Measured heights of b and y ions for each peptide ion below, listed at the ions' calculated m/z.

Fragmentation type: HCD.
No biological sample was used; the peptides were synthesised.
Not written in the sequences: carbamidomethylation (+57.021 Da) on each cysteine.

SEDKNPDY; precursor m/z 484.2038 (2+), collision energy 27
* 880.368|60 "y7"
* 786.326|470 "b7"
* 751.326|1000 "y6"
* 671.299|30 "b6"
* 636.299|120 "y5"
* 574.247|490 "b5"
* 508.204|130 "y4"
* 460.204|170 "b4"
* 440.688|10 "y7²⁺"
* 394.161|460 "y3"
* 393.667|200 "b7²⁺"
* 336.153|30 "b6²⁺"
* 332.109|90 "b3"
* 297.108|100 "y2"
* 217.082|730 "b2"
* 182.081|820 "y1"

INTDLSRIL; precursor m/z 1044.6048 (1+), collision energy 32
* 931.521|500 "y8"
* 913.510|190 "b8"
* 817.478|30 "y7"
* 800.426|440 "b7"
* 716.430|70 "y6"
* 644.325|40 "b6"
* 601.403|1000 "y5"
* 557.293|70 "b5"
* 488.319|130 "y4"
* 444.209|240 "b4"
* 401.287|30 "y3"
* 329.182|30 "b3"
* 245.186|30 "y2"
* 228.134|80 "b2"

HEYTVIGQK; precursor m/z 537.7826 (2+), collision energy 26
* 937.499|670 "y8"
* 928.452|140 "b8"
* 808.456|1000 "y7"
* 800.394|110 "b7"
* 743.372|230 "b6"
* 645.393|180 "y6"
* 630.288|280 "b5"
* 544.345|70 "y5"
* 531.220|80 "b4"
* 445.277|160 "y4"
* 430.172|100 "b3"
* 400.701|30 "b7²⁺"
* 372.190|40 "b6²⁺"
* 332.193|370 "y3"
* 275.171|70 "y2"
* 267.109|960 "b2"
* 147.113|230 "y1"